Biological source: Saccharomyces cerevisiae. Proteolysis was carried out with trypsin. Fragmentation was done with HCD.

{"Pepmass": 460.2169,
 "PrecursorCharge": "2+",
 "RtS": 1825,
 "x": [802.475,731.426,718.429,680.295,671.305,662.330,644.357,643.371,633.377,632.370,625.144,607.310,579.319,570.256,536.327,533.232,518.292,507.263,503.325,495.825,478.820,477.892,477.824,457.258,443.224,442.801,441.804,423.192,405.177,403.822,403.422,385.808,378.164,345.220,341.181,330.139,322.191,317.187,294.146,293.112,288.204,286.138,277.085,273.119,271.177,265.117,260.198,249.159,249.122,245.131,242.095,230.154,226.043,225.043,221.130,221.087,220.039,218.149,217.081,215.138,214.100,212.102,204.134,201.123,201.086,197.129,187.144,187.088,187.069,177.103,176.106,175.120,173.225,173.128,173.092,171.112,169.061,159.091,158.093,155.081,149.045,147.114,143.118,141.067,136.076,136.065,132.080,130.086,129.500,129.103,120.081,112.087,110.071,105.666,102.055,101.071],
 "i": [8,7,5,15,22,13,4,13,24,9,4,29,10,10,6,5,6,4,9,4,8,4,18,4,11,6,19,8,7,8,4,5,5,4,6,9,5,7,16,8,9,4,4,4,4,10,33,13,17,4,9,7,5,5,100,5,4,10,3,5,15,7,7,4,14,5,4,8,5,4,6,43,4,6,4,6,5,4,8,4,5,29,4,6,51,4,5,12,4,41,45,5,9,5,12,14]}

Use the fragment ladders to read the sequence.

Charge 2+ and m/z 460.2169 put the neutral mass of the precursor at 918.419 Da.

y ladder from the C-terminus, baseline water + proton = 19.018:
y1 147.114: +128.096 = K
y2 294.146: +147.032 = M(+15.99)
y3 423.192: +129.046 = E
y4 570.256: +147.064 = F
y5 671.305: +101.049 = T
Last y -> MH+ (whole peptide): 248.12 = a gap that fits F + T (order open)

That gives [248.12 Da]TFEM[+15.9949]K; these steps do not settle the rest.

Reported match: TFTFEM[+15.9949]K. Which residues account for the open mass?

TF weighs 248.116, for the gap of 248.12.
Calculated mass 918.416 Da; observed 918.419 Da.

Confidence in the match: confident
Annotated peaks: y1 at 147.114, y2 at 294.146, y3 at 423.192, y4 at 570.256, y5 at 671.305, b2 at 249.122, y1-H2O at 129.103, y1-NH3 at 130.086, y3-H2O at 405.177, y5-CH4SO at 607.310, a2 at 221.130, internal TFE at 378.164, immonium E at 102.055, immonium F at 120.081